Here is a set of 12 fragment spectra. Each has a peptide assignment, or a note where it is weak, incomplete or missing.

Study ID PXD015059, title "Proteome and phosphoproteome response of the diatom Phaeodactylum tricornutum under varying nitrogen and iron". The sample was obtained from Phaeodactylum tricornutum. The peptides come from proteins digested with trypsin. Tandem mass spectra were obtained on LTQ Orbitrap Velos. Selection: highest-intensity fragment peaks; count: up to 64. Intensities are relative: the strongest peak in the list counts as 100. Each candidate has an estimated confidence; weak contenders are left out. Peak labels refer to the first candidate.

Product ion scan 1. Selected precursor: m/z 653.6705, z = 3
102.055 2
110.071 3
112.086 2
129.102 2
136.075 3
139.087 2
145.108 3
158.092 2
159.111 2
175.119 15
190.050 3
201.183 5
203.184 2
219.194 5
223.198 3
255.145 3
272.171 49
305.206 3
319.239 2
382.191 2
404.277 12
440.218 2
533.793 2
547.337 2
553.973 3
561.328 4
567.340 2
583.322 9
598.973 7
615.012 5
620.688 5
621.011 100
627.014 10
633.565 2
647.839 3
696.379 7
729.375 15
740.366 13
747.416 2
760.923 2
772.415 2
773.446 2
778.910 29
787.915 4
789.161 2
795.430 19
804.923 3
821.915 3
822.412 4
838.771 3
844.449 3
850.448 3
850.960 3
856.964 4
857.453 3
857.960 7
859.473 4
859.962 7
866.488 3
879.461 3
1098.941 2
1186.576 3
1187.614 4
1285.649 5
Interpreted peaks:
m/z 175.119: y1+ +R
m/z 272.171: y2+ +P
m/z 404.277: b1+ +[+304.2054]-V
m/z 567.340: b2+ +Y
m/z 696.379: b3+ +E
m/z 866.488: b5+ +LG
m/z 561.328: b7++ +VR
m/z 760.923: b12++
m/z 158.092: y1-NH3+
m/z 255.145: y2-NH3+
m/z 740.366: y8-H3PO4+
m/z 583.322: y12-H3PO4++
m/z 647.839: y13-H3PO4++
m/z 729.375: y14-H3PO4++
m/z 795.430: b13-H3PO4++
m/z 621.011: p-H3PO4+++
m/z 102.055: imm(E)
m/z 112.086: imm(R-NH3)
m/z 136.075: imm(Y)
Top candidate: [+304.2054]-VYELGVRPGSSAS[+79.9663]PR [very likely, 95%]

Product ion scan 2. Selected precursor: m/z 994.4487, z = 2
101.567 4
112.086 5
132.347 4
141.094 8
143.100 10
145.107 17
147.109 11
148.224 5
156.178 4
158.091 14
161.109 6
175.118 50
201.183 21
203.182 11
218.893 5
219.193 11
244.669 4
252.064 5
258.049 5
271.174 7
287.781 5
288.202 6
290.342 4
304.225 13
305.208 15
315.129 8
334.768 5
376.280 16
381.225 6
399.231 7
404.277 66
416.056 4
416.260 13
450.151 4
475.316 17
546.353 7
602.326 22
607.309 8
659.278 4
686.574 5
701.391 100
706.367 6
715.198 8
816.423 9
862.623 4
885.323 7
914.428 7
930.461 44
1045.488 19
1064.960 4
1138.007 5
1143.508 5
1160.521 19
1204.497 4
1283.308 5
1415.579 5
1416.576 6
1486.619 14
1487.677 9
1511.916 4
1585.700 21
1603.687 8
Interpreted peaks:
m/z 175.118: y1+ +R
m/z 288.202: y2+ +I
m/z 416.260: y3+ +Q
m/z 602.326: y5+ +GE
m/z 701.391: y6+ +V
m/z 816.423: y7+ +D
m/z 930.461: y8+ +N
m/z 1045.488: y9+ +D
m/z 1160.521: y10+ +D
m/z 404.277: b1+ +[+304.2054]-V
m/z 475.316: b2+ +A
m/z 546.353: b3+ +A
m/z 158.091: y1-NH3+
m/z 271.174: y2-NH3+
m/z 399.231: y3-NH3+
m/z 315.129: int. GEQ
m/z 112.086: imm(R-NH3)
Top candidate: [+304.2054]-VAAS[+79.9663]DDDNDVGEQIR [near certain, 99%]

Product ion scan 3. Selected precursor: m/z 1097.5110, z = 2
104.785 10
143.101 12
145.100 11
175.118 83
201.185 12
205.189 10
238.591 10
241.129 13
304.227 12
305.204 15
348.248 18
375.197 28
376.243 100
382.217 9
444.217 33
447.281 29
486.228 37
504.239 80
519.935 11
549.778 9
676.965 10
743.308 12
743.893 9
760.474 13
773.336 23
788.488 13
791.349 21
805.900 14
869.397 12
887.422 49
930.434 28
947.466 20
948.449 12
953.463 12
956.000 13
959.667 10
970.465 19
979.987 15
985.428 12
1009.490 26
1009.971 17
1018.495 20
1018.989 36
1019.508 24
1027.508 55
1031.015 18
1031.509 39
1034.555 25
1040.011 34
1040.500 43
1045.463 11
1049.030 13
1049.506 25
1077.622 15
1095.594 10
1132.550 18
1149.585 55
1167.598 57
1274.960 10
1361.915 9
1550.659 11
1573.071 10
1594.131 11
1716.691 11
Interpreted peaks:
m/z 175.118: y1+ +R
m/z 375.197: y3+ +AE
m/z 504.239: y4+ +E
m/z 947.466: y8+
m/z 376.243: b1+ +[+304.2054]-A
m/z 447.281: b2+ +A
m/z 1132.550: b8+
m/z 486.228: y4-H2O+
m/z 930.434: y8-NH3+
m/z 1045.463: y9-NH3+
m/z 1034.555: b8-H3PO4+
m/z 1149.585: b9-H3PO4+
m/z 348.248: a1+
m/z 444.217: int. DTRA
Top candidate: [+304.2054]-AAGGARYT[+79.9663]DTRADEAER [toss-up, 55%] / [+304.2054]-AAGGARYTDT[+79.9663]RADEAER [long shot, 35%]

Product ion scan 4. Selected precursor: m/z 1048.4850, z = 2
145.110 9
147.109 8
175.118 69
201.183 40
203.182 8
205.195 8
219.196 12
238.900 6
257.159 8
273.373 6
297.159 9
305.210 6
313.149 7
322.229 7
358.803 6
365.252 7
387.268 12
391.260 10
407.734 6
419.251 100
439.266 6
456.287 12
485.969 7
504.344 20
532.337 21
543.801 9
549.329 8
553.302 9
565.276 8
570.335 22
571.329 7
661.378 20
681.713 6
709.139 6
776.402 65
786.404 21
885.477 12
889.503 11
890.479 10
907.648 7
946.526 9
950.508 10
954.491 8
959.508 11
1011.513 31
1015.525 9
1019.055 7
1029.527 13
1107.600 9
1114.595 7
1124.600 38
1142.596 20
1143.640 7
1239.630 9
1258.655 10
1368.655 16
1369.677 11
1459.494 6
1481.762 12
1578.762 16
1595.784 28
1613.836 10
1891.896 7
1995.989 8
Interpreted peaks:
m/z 175.118: y1+ +R
m/z 387.268: y3+ +LV
m/z 419.251: b1+ +[+304.2054]-N
m/z 532.337: b2+ +L
m/z 661.378: b3+ +E
m/z 776.402: b4+ +D
m/z 889.503: b5+ +I
m/z 946.526: b6+ +G
m/z 257.159: y2-NH3+
m/z 456.287: y4-H3PO4+
m/z 570.335: y5-H3PO4+
m/z 786.404: y7-H3PO4+
m/z 885.477: y8-H3PO4+
m/z 1015.525: b7-H3PO4+
m/z 1114.595: b8-H3PO4+
m/z 391.260: a1+
m/z 504.344: a2+
m/z 305.210: tag ion
Top candidate: [+304.2054]-NLEDIGS[+79.9663]VSENS[+79.9663]LVR [near certain, 99%]

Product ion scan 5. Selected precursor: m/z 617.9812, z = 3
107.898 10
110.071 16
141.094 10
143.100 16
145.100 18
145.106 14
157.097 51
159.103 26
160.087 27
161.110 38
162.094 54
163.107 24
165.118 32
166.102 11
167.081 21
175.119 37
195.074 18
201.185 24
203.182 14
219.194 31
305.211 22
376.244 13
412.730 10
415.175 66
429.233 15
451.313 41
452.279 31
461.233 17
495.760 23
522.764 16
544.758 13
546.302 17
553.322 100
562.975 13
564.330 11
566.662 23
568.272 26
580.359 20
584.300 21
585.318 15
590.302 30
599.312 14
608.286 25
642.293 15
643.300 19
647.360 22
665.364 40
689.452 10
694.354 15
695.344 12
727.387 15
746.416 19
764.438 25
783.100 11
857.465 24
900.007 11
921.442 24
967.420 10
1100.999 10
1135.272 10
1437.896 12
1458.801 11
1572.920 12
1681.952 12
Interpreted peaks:
m/z 451.313: y1+ +K[+304.2054]
m/z 580.359: y2+ +E
m/z 727.387: y3+ +M[+15.9949]
m/z 412.730: y4++ +P
m/z 544.758: y6++ +PS[+79.9663]
m/z 376.244: b1+ +[+304.2054]-A
m/z 564.330: b3+ +TS
m/z 665.364: b4+ +T
m/z 764.438: b5+ +V
m/z 495.760: y6-H3PO4++
m/z 647.360: b4-H2O+
m/z 746.416: b5-H2O+
m/z 585.318: p-H3PO4+++
m/z 305.211: tag ion
Top candidate: [+304.2054]-ATSTVPS[+79.9663]PM[+15.9949]EK[+304.2054] [near certain, 99%]

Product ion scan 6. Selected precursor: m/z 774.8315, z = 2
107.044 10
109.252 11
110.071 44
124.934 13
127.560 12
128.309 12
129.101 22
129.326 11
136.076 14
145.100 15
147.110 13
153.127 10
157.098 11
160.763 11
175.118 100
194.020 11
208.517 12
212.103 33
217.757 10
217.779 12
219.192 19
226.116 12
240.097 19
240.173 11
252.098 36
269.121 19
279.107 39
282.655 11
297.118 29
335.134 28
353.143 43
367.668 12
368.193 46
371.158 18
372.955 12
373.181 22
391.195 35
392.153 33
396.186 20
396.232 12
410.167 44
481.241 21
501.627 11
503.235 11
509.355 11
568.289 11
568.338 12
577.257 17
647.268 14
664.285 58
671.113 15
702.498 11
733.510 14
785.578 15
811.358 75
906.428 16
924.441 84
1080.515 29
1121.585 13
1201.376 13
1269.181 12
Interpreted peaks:
m/z 175.118: y1+ +R
m/z 391.195: y3+ +SE
m/z 577.257: y5+ +GE
m/z 664.285: y6+ +S
m/z 811.358: y7+ +F
m/z 924.441: y8+ +L
m/z 1080.515: y10+ +GV
m/z 373.181: y3-H2O+
m/z 647.268: y6-NH3+
m/z 906.428: y8-H2O+
m/z 371.158: b4-H3PO4+
Top candidate: [+42.0106]-ASST[+79.9663]GVLFSGESER [long shot, 35%] / [+42.0106]-ASS[+79.9663]TGVLFSGESER [long shot, 35%] / [+42.0106]-AS[+79.9663]STGVLFSGESER [long shot, 25%]

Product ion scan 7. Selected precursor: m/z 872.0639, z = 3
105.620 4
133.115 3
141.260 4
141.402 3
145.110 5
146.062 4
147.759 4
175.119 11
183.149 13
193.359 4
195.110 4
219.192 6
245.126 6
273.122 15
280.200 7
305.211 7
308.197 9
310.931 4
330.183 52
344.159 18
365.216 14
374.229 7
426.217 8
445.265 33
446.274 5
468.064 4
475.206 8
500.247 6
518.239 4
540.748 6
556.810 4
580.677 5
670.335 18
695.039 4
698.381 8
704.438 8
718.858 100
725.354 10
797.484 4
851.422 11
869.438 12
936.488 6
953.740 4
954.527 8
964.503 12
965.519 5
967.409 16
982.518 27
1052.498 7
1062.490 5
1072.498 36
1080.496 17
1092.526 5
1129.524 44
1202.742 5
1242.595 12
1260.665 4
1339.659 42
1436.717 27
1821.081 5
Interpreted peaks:
m/z 175.119: y1+ +R
m/z 725.354: y6+
m/z 1072.498: y9+ +PSY
m/z 1129.524: y10+ +G
m/z 1242.595: y11+ +L
m/z 1339.659: y12+ +P
m/z 670.335: y12++
m/z 1436.717: y13+ +P
m/z 718.858: y13++
m/z 445.265: b2-H3PO4+
m/z 967.409: b7-H3PO4+
m/z 1080.496: b8-H3PO4+
m/z 195.110: int. PP
m/z 308.197: int. LPP
m/z 365.216: int. PPLG
m/z 305.211: tag ion
Top candidate: [+304.2054]-S[+79.9663]APSS[+79.9663]GNLPPLGPSYSNYSVR [toss-up, 50%] / [+304.2054]-S[+79.9663]APS[+79.9663]SGNLPPLGPSYSNYSVR [long shot, 35%]

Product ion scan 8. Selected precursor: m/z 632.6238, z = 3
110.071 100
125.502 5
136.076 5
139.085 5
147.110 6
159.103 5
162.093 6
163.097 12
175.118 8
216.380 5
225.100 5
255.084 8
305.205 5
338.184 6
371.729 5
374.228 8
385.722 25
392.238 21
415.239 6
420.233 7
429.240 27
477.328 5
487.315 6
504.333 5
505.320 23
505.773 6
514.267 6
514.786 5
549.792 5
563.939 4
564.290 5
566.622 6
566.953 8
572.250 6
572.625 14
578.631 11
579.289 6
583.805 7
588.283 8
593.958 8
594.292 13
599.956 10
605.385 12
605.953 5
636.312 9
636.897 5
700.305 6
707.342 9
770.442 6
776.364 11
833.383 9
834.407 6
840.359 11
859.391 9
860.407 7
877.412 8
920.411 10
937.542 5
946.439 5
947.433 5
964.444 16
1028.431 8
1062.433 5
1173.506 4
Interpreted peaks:
m/z 175.118: y1+ +R
m/z 338.184: y2+ +Y
m/z 572.250: y4+ +SM[+15.9949]
m/z 700.305: y5+ +Q
m/z 392.238: b1+ +[+304.2054]-S
m/z 505.320: b2+ +L
m/z 770.442: b4+ +QH
m/z 385.722: b4++
m/z 429.240: b5++ +S
m/z 707.342: y6-CH4SO+
m/z 840.359: y7-H3PO4+
m/z 1028.431: y9-H3PO4+
m/z 487.315: b2-H2O+
m/z 420.233: b5-H2O++
m/z 514.267: b7-H3PO4++
m/z 549.792: b8-H3PO4++
m/z 477.328: a2+
m/z 605.385: a3+
m/z 599.956: p-H3PO4+++
m/z 110.071: imm(H)
m/z 136.076: imm(Y)
Top candidate: [+304.2054]-SLQHSTS[+79.9663]AQSM[+15.9949]YR [very likely, 85%] / [+304.2054]-SLQHS[+79.9663]TSAQSM[+15.9949]YR [long shot, 10%] / [+304.2054]-SLQHST[+79.9663]SAQSM[+15.9949]YR [long shot, 5%]

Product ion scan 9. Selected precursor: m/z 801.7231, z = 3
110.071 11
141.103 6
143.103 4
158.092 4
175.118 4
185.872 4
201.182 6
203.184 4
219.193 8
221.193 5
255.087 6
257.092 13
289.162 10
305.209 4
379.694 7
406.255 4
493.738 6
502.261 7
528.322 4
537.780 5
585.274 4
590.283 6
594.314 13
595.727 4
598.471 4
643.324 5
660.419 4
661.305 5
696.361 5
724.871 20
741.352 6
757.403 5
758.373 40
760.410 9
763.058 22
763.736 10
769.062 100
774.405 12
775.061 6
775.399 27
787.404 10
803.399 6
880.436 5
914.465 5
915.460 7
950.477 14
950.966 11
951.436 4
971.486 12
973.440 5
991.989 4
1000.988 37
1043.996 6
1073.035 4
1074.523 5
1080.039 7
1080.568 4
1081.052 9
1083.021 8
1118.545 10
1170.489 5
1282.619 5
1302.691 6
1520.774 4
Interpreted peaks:
m/z 175.118: y1+ +R
m/z 289.162: y3+ +GG
m/z 590.283: y6+ +ATE
m/z 758.373: y8+ +PA
m/z 379.694: y8++
m/z 914.465: y10+ +GV
m/z 971.486: y11+ +G
m/z 1118.545: y12+ +F
m/z 1302.691: y14+ +AL
m/z 787.404: y16++ +RD
m/z 880.436: y18++ +AD
m/z 406.255: b1+ +[+304.2054]-T
m/z 493.738: b6++
m/z 158.092: y1-NH3+
m/z 643.324: y7-H2O+
m/z 741.352: y8-NH3+
m/z 950.477: y20-H3PO4++
m/z 502.261: b7-H3PO4++
m/z 537.780: b8-H3PO4++
m/z 594.314: b9-H3PO4++
m/z 696.361: b11-H3PO4++
m/z 724.871: b12-H3PO4++
m/z 774.405: b13-H3PO4++
m/z 769.062: p-H3PO4+++
m/z 305.209: tag ion
Top candidate: [+304.2054]-TAS[+79.9663]ADRDALFGGVPAATEGGR [very likely, 95%]

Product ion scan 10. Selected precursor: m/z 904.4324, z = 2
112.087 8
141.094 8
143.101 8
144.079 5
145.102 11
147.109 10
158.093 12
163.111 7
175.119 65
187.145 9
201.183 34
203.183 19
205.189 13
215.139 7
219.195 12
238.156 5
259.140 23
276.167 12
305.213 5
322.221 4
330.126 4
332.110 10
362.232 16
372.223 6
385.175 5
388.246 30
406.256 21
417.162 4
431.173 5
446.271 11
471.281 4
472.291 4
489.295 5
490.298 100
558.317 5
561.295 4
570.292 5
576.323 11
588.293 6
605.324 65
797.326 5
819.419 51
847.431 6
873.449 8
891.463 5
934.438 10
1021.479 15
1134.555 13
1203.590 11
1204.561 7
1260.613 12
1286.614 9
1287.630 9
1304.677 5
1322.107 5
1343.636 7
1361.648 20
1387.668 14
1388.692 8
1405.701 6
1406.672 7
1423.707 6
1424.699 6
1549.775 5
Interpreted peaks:
m/z 175.119: y1+ +R
m/z 276.167: y2+ +T
m/z 490.298: y4+ +TL
m/z 605.324: y5+ +D
m/z 819.419: y7+ +VD
m/z 934.438: y8+ +D
m/z 1021.479: y9+ +S
m/z 1134.555: y10+ +L
m/z 406.256: b1+ +[+304.2054]-T
m/z 158.093: y1-NH3+
m/z 259.140: y2-NH3+
m/z 372.223: y3-NH3+
m/z 472.291: y4-H2O+
m/z 588.293: y5-NH3+
m/z 1203.590: y11-H3PO4+
m/z 489.295: b2-H2O+
m/z 576.323: b3-H3PO4+
m/z 891.463: b6-H3PO4+
m/z 187.145: int. TL-CO
m/z 215.139: int. TL
m/z 330.126: int. DVD
m/z 332.110: int. DDT
m/z 417.162: int. SDVD
m/z 431.173: int. VDDT
m/z 112.087: imm(R-NH3)
m/z 305.213: tag ion
Top candidate: [+304.2054]-TTS[+79.9663]LSDVDDTLTR [likely, 75%] / [+304.2054]-TT[+79.9663]SLSDVDDTLTR [long shot, 20%]

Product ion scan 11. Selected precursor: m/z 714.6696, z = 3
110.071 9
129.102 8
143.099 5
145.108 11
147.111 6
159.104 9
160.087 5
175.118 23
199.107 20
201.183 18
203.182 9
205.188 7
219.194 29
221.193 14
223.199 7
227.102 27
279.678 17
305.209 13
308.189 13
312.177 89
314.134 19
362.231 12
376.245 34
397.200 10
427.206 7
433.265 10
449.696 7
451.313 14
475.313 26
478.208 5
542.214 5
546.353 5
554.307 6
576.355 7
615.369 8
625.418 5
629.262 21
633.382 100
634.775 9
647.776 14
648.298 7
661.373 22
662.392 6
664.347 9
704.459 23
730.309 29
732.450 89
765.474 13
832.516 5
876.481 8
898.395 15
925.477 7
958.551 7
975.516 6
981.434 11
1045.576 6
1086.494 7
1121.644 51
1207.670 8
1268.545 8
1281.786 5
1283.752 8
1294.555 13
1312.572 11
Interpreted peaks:
m/z 175.118: y1+ +R
m/z 312.177: y2+ +H
m/z 427.206: y3+ +D
m/z 629.262: y5+ +SD
m/z 730.309: y6+ +T
m/z 376.245: b1+ +[+304.2054]-A
m/z 475.313: b2+ +V
m/z 576.355: b3+ +T
m/z 633.382: b4+ +G
m/z 732.450: b5+ +V
m/z 958.551: b7+ +PE
m/z 1045.576: b8+ +S
m/z 898.395: y8-H3PO4+
m/z 449.696: y8-H3PO4++
m/z 1086.494: y10-H3PO4+
m/z 1312.572: y12-H3PO4+
m/z 615.369: b4-H2O+
m/z 704.459: a5+
m/z 199.107: int. PE-CO
m/z 227.102: int. PE
m/z 314.134: int. PES
m/z 110.071: imm(H)
m/z 305.209: tag ion
Top candidate: [+304.2054]-AVTGVPESTS[+79.9663]VTSDDHR [very likely, 95%]

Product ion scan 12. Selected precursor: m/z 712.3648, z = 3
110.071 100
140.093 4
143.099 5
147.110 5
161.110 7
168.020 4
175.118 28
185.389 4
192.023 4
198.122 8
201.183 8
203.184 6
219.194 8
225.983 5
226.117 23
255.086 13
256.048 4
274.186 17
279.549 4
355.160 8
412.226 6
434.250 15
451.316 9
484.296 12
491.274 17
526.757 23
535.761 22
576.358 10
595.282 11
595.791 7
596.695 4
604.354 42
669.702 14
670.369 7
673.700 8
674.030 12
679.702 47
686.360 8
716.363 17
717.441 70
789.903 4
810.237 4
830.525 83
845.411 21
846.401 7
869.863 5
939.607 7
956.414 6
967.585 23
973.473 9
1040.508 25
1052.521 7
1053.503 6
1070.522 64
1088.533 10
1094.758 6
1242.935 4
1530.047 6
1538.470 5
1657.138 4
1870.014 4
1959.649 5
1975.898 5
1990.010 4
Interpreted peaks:
m/z 175.118: y1+ +R
m/z 274.186: y2+ +V
m/z 434.250: b1+ +[+304.2054]-E
m/z 491.274: b2+ +G
m/z 604.354: b3+ +I
m/z 717.441: b4+ +L
m/z 830.525: b5+ +L
m/z 967.585: b6+ +H
m/z 484.296: b6++
m/z 716.363: y7-H3PO4+
m/z 845.411: y8-H3PO4+
m/z 973.473: y9-H3PO4+
m/z 1070.522: y10-H3PO4+
m/z 535.761: y10-H3PO4++
m/z 576.358: a3+
m/z 679.702: p-H3PO4+++
m/z 198.122: int. PQ-CO
m/z 226.117: int. PQ
m/z 355.160: int. PQE
m/z 110.071: imm(H)
Top candidate: [+304.2054]-EGILLHPQEGTQSS[+79.9663]VR [toss-up, 50%] / [+304.2054]-EGILLHPQEGTQS[+79.9663]SVR [long shot, 25%] / [+304.2054]-EGILLHPQEGT[+79.9663]QSSVR [long shot, 20%]